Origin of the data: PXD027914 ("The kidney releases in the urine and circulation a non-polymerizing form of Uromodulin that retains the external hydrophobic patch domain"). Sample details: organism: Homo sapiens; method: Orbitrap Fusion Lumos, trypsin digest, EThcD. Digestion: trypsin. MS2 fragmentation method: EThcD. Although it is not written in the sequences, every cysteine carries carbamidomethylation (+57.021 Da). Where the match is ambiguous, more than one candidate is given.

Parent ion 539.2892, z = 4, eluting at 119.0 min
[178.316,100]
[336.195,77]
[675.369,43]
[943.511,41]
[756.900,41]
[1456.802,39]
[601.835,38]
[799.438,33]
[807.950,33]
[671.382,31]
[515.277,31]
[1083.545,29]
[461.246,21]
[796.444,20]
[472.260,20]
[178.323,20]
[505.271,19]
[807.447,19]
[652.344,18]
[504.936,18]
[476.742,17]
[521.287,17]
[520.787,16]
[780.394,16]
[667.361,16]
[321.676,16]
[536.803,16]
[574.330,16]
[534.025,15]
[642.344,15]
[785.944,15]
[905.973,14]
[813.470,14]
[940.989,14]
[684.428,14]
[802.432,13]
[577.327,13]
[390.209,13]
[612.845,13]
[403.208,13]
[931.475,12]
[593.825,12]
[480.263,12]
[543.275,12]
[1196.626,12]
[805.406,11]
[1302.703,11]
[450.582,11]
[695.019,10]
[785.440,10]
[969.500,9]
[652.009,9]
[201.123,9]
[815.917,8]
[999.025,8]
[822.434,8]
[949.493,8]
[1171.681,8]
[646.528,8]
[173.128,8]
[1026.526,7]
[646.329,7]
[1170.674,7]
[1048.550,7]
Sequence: SLGADVVYFGGLHPEAGPLVR (50%); else SIGADVVYFGGLHPEAGPLVR (50%)
I/L variants: identical fragment masses.
Neutral mass: 2153.128 Da
Fragment ions (best match): y12++ = 601.835; y13++ = 675.369; y13+++ = 450.582; y14++ = 756.900; y14+++ = 504.936; y19+++ = 652.009; z9++ = 480.263; z10++ = 536.803; z12++ = 593.825; b2 = 201.123; b6 = 543.275; b7 = 642.344; b8 = 805.406; c8 = 822.434; c9 = 969.500; c10 = 1026.526; c11 = 1083.545; c12 = 1196.626; c15++ = 780.394; c16++ = 815.917; c19++ = 949.493; c20++ = 999.025; a2 = 173.128; y14+++ 13C = 505.271; y19+++ 13C = 652.344
Looks chimeric with: TPILIEEFPIASQR, 3+, precursor 538.64. Ions: y3 = 390.209; y4 = 461.246; y5 = 574.330; y6 = 671.382; b7 = 796.444; b8 = 943.511; y11 = 1302.703